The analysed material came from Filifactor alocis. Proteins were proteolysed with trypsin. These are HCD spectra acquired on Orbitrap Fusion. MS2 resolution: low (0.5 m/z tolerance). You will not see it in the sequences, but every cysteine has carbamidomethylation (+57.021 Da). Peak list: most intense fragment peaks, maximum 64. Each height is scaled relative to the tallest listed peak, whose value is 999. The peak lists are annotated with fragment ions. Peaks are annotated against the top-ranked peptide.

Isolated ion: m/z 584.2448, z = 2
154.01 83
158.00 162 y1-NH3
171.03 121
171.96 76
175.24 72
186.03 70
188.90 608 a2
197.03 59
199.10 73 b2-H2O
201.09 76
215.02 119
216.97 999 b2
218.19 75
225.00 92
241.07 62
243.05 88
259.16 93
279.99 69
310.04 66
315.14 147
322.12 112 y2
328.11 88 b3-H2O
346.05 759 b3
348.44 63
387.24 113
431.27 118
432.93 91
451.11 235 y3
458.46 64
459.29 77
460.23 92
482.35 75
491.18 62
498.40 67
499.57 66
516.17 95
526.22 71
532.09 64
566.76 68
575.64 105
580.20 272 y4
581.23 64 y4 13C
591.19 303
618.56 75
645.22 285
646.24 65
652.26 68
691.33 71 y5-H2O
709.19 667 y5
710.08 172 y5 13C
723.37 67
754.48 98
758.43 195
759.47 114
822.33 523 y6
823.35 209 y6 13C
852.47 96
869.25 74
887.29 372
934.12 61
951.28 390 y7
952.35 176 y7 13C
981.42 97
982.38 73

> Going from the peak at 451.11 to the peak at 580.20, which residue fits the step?
Gap of 129.09 observed, consistent with residue mass 129.04 for glutamate (E).

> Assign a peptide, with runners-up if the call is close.
SEEIEEEM[Oxidation]R, probability 99%